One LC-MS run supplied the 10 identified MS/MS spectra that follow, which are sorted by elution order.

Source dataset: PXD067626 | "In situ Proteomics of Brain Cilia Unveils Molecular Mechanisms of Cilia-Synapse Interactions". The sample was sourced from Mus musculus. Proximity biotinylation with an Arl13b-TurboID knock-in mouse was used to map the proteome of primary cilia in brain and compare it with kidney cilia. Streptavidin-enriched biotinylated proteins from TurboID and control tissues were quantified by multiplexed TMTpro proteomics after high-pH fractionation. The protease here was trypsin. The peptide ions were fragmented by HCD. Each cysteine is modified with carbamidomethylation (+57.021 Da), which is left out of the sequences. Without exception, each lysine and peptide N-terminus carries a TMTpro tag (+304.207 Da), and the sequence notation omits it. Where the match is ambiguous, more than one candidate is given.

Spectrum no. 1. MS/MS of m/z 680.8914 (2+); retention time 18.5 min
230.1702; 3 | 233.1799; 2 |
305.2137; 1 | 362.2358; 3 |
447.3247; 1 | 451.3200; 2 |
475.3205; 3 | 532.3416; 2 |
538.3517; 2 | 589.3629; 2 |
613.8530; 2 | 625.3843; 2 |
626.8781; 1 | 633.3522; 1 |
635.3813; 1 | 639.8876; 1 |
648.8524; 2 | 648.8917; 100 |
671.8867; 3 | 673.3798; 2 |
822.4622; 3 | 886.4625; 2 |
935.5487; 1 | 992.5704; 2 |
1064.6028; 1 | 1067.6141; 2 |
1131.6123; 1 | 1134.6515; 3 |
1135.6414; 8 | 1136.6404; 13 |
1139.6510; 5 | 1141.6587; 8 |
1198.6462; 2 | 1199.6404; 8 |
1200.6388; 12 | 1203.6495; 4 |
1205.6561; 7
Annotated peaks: 451.3200 -> y1 +K; 538.3517 -> y2 +S; 625.3843 -> y3 +S; 886.4625 -> y6 +GGM[Oxidation]; 362.2358 -> b1 +G; 475.3205 -> b2 +L; 532.3416 -> b3 +G; 589.3629 -> b4 +G; 822.4622 -> y6-CH4SO; 935.5487 -> y7-CH4SO; 447.3247 -> a2; 648.8917 -> prec-CH4SO++; 671.8867 -> prec-H2O++; 305.2137 -> intact tag
Matches:
  GLGGM[Oxidation]SSK (0.90)
Mods: oxidation on M5; Error: +0.4 ppm; From protein: Protein-arginine deiminase type-2 (Padi2, Q08642); Order not shown by the fragments: none

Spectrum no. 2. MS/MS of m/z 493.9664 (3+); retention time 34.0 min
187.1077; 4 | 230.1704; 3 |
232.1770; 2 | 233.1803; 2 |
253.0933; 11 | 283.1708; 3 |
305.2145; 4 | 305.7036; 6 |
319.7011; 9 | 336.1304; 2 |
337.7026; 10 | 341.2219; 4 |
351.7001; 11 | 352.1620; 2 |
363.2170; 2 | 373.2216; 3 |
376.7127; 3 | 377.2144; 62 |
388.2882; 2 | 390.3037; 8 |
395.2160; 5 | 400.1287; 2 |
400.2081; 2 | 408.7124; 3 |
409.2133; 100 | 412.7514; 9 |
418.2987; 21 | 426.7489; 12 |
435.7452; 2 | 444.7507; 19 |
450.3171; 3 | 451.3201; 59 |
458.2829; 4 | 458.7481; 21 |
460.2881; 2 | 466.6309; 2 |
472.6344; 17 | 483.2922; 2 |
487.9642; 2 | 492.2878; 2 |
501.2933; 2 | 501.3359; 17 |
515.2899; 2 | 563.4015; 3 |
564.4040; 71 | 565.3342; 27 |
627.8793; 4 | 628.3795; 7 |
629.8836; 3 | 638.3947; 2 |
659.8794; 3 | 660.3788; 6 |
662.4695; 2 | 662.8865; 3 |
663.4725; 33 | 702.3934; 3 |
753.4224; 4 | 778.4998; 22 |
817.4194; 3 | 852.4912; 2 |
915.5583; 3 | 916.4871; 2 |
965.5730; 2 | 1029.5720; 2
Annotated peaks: 451.3201 -> y1 +K; 564.4040 -> y2 +I; 663.4725 -> y3 +V; 778.4998 -> y4 +D; 915.5583 -> y5 +H; 458.2829 -> y5++; 418.2987 -> b1 +I; 565.3342 -> b2 +M[Oxidation]; 702.3934 -> b3 +H; 351.7001 -> b3++; 817.4194 -> b4 +D; 409.2133 -> b4++; 916.4871 -> b5 +V; 458.7481 -> b5++; 1029.5720 -> b6 +I; 515.2899 -> b6++; 501.3359 -> b2-CH4SO; 638.3947 -> b3-CH4SO; 753.4224 -> b4-CH4SO; 400.2081 -> b4-H2O++; 852.4912 -> b5-CH4SO; 965.5730 -> b6-CH4SO; 390.3037 -> a1; 472.6344 -> prec-CH4SO+++; 487.9642 -> prec-H2O+++; 253.0933 -> int HD; 352.1620 -> int HDV; 400.1287 -> int M[Oxidation]HD; 305.2145 -> intact tag
Matches:
  IM[Oxidation]HDVIK (0.99)
Mods: oxidation on M2; Error: -0.2 ppm; From protein: Syntaxin-binding protein 1 (Stxbp1, O08599); Order not shown by the fragments: none

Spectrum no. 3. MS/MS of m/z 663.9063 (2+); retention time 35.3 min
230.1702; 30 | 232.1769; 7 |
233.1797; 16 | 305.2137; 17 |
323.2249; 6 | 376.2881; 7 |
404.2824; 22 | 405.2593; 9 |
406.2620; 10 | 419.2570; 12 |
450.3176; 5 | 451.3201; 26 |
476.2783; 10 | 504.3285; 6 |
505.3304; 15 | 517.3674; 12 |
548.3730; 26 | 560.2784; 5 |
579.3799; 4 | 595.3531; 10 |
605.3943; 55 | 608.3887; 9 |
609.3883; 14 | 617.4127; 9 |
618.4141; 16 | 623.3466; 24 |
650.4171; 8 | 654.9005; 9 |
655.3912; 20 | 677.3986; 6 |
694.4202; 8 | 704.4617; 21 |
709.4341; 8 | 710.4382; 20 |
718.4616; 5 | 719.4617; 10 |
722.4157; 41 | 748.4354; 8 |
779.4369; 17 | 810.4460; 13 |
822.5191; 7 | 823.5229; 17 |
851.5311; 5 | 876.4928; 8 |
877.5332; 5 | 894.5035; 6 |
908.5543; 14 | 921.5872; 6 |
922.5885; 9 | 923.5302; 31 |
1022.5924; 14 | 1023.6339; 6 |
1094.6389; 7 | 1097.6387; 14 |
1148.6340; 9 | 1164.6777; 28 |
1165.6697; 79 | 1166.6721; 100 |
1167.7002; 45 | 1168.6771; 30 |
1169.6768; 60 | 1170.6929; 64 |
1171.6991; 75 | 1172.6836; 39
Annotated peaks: 451.3201 -> y1 +K; 548.3730 -> y2 +P; 605.3943 -> y3 +G; 704.4617 -> y4 +V; 851.5311 -> y5 +F; 908.5543 -> y6 +G; 419.2570 -> b1 +N; 476.2783 -> b2 +G; 623.3466 -> b3 +F; 722.4157 -> b4 +V; 779.4369 -> b5 +G; 876.4928 -> b6 +P; 595.3531 -> a3; 694.4202 -> a4; 654.9005 -> prec-H2O++; 655.3912 -> prec-NH3++; 305.2137 -> intact tag
Matches:
  NGFVGPK (0.99)
Mods: only the fixed ones; Error: +2.1 ppm; From protein: Double zinc ribbon and ankyrin repeat-containing protein 1 (Dzank1, Q8C008); Order not shown by the fragments: none

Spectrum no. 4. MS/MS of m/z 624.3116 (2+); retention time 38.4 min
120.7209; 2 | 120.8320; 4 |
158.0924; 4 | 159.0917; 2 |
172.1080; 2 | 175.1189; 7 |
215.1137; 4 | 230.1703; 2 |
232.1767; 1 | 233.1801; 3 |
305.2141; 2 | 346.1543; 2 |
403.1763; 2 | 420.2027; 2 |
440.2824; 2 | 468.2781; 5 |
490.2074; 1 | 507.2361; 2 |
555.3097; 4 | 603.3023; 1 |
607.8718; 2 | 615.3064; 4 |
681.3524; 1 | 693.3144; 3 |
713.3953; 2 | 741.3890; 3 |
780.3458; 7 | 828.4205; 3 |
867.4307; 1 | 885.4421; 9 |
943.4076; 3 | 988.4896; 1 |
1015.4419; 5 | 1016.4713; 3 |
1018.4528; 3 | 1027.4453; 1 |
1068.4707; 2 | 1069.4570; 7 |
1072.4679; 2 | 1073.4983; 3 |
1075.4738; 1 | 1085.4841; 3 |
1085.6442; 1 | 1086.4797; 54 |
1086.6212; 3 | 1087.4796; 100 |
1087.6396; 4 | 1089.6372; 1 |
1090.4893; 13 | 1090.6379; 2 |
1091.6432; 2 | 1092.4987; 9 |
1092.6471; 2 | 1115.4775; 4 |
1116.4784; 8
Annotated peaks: 175.1189 -> y1 +R; 420.2027 -> y4 +GMG; 507.2361 -> y5 +S; 693.3144 -> y6 +W; 780.3458 -> y7 +S; 468.2781 -> b1 +Y; 555.3097 -> b2 +S; 741.3890 -> b3 +W; 828.4205 -> b4 +S; 885.4421 -> b5 +G; 1073.4983 -> b7 +MG; 158.0924 -> y1-NH3; 215.1137 -> y2-NH3; 346.1543 -> y3-NH3; 403.1763 -> y4-NH3; 490.2074 -> y5-NH3; 867.4307 -> b5-H2O; 440.2824 -> a1; 713.3953 -> a3; 615.3064 -> prec-H2O++; 159.0917 -> immonium W; 305.2141 -> intact tag
Matches:
  YSWSGMGR (0.99)
Mods: only the fixed ones; Error: -0.2 ppm; From protein: Aspartate beta-hydroxylase domain-containing protein 2 (Asphd2, Q80VP9); Order not shown by the fragments: M6-G7

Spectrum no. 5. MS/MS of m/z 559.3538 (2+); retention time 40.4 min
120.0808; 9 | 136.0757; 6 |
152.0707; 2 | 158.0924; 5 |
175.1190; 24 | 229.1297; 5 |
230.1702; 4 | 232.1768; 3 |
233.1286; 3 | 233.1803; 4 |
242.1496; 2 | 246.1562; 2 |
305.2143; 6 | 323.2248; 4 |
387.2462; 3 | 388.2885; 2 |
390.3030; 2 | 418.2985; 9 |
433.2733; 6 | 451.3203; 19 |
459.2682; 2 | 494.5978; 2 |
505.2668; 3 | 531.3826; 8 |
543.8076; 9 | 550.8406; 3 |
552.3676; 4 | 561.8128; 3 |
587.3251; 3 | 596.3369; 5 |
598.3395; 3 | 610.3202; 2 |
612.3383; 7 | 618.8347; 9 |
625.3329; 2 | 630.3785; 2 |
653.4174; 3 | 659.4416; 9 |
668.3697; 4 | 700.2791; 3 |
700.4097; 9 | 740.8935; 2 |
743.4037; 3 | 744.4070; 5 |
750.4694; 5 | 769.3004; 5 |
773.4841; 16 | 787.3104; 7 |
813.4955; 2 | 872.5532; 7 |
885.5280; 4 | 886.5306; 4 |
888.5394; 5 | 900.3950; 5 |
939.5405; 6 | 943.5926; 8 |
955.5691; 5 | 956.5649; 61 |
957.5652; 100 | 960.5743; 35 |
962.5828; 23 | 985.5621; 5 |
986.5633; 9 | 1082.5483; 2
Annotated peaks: 175.1190 -> y1 +R; 246.1562 -> y2 +A; 459.2682 -> y4 +NV; 587.3251 -> y5 +Q; 700.4097 -> y6 +L; 418.2985 -> b1 +L; 531.3826 -> b2 +L; 659.4416 -> b3 +Q; 773.4841 -> b4 +N; 872.5532 -> b5 +V; 943.5926 -> b6 +A; 158.0924 -> y1-NH3; 229.1297 -> y2-NH3; 390.3030 -> a1; 550.8406 -> prec-NH3++; 305.2143 -> intact tag
Matches:
  LLQNVAR (0.98)
Mods: only the fixed ones; Error: -0.8 ppm; Order not shown by the fragments: none

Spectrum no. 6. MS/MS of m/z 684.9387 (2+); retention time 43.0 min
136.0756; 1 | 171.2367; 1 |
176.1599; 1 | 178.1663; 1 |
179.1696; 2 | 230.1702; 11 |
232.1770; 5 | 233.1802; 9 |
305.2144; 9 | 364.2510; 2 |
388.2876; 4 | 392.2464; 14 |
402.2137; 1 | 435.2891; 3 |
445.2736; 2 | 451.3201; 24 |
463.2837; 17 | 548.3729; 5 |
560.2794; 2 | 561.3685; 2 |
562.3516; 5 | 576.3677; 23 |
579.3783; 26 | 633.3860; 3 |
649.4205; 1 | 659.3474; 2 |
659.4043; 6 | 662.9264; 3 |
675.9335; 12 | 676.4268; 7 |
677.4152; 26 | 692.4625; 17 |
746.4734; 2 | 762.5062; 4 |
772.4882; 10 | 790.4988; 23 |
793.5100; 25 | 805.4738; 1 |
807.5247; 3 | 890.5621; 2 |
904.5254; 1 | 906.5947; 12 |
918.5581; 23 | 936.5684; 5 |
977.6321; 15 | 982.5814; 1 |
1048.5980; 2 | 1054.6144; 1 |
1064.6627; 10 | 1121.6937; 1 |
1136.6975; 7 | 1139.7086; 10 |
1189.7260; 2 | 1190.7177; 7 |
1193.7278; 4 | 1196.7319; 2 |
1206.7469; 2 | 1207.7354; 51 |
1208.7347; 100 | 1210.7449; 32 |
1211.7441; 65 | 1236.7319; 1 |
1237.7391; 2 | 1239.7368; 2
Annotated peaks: 451.3201 -> y1 +K; 579.3783 -> y2 +Q; 692.4625 -> y3 +I; 793.5100 -> y4 +T; 906.5947 -> y5 +L; 977.6321 -> y6 +A; 392.2464 -> b1 +S; 463.2837 -> b2 +A; 576.3677 -> b3 +L; 677.4152 -> b4 +T; 790.4988 -> b5 +I; 918.5581 -> b6 +Q; 561.3685 -> y2-H2O; 562.3516 -> y2-NH3; 445.2736 -> b2-H2O; 659.4043 -> b4-H2O; 772.4882 -> b5-H2O; 364.2510 -> a1; 435.2891 -> a2; 548.3729 -> a3; 649.4205 -> a4; 762.5062 -> a5; 890.5621 -> a6; 675.9335 -> prec-H2O++; 676.4268 -> prec-NH3++; 305.2144 -> intact tag
Matches:
  SALTIQK (0.99)
Mods: only the fixed ones; Error: -0.4 ppm; From protein: IQ calmodulin-binding motif-containing protein 1 (Iqcb1, Q8BP00); Order not shown by the fragments: none

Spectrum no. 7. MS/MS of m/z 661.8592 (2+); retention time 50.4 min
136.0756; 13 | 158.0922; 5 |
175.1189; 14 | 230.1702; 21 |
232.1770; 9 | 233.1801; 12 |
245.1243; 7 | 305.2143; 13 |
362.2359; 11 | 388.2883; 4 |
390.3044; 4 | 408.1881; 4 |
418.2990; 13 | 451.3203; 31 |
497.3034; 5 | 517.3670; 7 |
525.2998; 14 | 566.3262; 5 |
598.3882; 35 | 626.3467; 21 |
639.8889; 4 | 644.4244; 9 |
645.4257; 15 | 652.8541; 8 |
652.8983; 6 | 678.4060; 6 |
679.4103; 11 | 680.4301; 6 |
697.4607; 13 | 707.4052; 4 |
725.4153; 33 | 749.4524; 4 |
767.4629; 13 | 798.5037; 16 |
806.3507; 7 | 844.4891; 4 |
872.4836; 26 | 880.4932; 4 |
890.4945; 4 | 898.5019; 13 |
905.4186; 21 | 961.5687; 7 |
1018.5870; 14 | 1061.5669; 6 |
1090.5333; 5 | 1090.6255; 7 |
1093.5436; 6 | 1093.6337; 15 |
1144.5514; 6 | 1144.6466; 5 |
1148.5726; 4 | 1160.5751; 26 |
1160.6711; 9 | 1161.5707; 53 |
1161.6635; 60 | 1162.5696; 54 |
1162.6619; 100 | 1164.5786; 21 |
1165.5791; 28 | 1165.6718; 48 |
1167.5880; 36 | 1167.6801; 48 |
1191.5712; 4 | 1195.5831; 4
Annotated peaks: 175.1189 -> y1 +R; 806.3507 -> y6; 905.4186 -> y7 +V; 418.2990 -> b1 +I; 517.3670 -> b2 +V; 680.4301 -> b3 +Y; 767.4629 -> b4 +S; 898.5019 -> b5 +M; 1061.5669 -> b6 +Y; 158.0922 -> y1-NH3; 245.1243 -> y2-NH3; 408.1881 -> y3-NH3; 749.4524 -> b4-H2O; 880.4932 -> b5-H2O; 390.3044 -> a1; 652.8541 -> prec-H2O++; 136.0756 -> immonium Y; 305.2143 -> intact tag
Matches:
  IVYSMYSR (0.90)
Mods: only the fixed ones; Error: +1.0 ppm; From protein: Protein C-mannosyl-transferase DPY19L1 (Dpy19l1, A6X919); Order not shown by the fragments: none

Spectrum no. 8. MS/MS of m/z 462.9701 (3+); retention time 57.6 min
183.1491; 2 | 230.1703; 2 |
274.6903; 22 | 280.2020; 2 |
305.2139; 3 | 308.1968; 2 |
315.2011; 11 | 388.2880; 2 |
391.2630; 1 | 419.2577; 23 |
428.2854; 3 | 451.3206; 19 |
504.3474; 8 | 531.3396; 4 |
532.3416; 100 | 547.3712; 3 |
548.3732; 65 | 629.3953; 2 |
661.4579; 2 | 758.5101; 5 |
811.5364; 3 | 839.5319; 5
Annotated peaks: 451.3206 -> y1 +K; 548.3732 -> y2 +P; 274.6903 -> y2++; 661.4579 -> y3 +L; 758.5101 -> y4 +P; 428.2854 -> y5++ +P; 419.2577 -> b1 +N; 532.3416 -> b2 +L; 629.3953 -> b3 +P; 839.5319 -> b5 +PL; 391.2630 -> a1; 504.3474 -> a2; 811.5364 -> a5; 308.1968 -> int LPP; 305.2139 -> intact tag
Matches:
  NLPPLPK (0.99)
Mods: only the fixed ones; Error: -0.5 ppm; From protein: Inter-alpha-trypsin inhibitor heavy chain H5 (Itih5, Q8BJD1); Order not shown by the fragments: none

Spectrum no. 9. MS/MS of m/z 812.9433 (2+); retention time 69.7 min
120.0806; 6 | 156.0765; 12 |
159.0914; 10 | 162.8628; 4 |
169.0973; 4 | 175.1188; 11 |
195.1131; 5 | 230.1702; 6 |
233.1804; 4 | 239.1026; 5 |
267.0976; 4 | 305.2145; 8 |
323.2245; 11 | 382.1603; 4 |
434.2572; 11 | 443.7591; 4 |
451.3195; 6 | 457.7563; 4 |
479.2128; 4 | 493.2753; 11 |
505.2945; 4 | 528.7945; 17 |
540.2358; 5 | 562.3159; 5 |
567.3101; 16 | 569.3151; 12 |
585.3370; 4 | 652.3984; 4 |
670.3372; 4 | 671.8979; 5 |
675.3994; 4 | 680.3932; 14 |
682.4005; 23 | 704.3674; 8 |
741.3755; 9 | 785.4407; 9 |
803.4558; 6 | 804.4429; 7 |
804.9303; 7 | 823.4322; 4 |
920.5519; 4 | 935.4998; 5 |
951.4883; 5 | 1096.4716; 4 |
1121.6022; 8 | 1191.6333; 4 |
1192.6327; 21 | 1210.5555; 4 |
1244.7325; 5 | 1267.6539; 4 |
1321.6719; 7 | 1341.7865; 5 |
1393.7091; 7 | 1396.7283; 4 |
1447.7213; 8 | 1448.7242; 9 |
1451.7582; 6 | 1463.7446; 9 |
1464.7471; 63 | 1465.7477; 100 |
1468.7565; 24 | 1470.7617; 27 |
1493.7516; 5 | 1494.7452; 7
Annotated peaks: 175.1188 -> y1 +R; 1191.6333 -> y11; 434.2572 -> b1 +E; 505.2945 -> b2 +A; 562.3159 -> b3 +G; 675.3994 -> b4 +L; 803.4558 -> b5 +Q; 785.4407 -> b5-H2O; 120.0806 -> immonium F; 305.2145 -> intact tag
Matches:
  EAGLQMFGQLAR (0.90)
Mods: only the fixed ones; Error: -0.4 ppm; From protein: Ubiquitin conjugation factor E4 A (Ube4a, E9Q735); Order not shown by the fragments: M6-A11

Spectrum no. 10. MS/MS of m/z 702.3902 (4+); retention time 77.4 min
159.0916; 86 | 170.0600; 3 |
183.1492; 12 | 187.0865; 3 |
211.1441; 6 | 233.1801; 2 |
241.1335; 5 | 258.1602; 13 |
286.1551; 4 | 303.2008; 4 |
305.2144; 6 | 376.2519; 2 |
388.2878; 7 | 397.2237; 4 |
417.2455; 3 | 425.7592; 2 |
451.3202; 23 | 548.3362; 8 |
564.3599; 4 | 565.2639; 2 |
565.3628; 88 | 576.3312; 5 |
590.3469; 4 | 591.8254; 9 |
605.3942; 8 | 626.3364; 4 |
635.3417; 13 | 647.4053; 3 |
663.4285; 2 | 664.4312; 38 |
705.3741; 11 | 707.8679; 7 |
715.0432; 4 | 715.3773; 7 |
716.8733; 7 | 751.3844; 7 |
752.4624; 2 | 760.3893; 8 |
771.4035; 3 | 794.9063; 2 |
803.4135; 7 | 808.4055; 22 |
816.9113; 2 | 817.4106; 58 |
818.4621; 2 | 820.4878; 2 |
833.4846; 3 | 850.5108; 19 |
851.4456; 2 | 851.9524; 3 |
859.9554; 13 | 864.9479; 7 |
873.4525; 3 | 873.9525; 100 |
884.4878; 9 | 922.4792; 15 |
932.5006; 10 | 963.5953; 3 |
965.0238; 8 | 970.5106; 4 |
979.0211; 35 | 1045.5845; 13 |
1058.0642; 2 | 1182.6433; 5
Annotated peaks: 451.3202 -> y1 +K; 565.3628 -> y2 +N; 664.4312 -> y3 +V; 850.5108 -> y4 +W; 425.7592 -> y4++; 963.5953 -> y5 +I; 376.2519 -> b1 +A; 590.3469 -> b3 +VD; 705.3741 -> b4 +D; 818.4621 -> b5 +L; 932.5006 -> b6 +N; 1045.5845 -> b7 +L; 1182.6433 -> b8 +H; 591.8254 -> b8++; 635.3417 -> b9++ +S; 716.8733 -> b10++ +Y; 760.3893 -> b11++ +S; 817.4106 -> b12++ +N; 873.9525 -> b13++ +L; 922.4792 -> b14++ +P; 979.0211 -> b15++ +I; 548.3362 -> y2-NH3; 647.4053 -> y3-NH3; 833.4846 -> y4-NH3; 417.2455 -> y4-NH3++; 626.3364 -> b9-H2O++; 707.8679 -> b10-H2O++; 751.3844 -> b11-H2O++; 808.4055 -> b12-H2O++; 864.9479 -> b13-H2O++; 970.5106 -> b15-NH3++; 183.1492 -> int LP-CO; 211.1441 -> int LP; 258.1602 -> int WV-CO; 286.1551 -> int WV; 397.2237 -> int PIW; 159.0916 -> immonium W; 305.2144 -> intact tag
Matches:
  AVDDLNLHSYSNLPIWVNK (0.99)
Mods: only the fixed ones; Error: +0.2 ppm; From protein: Cytoplasmic dynein 1 heavy chain 1 (Dync1h1, Q9JHU4); Order not shown by the fragments: V2-D3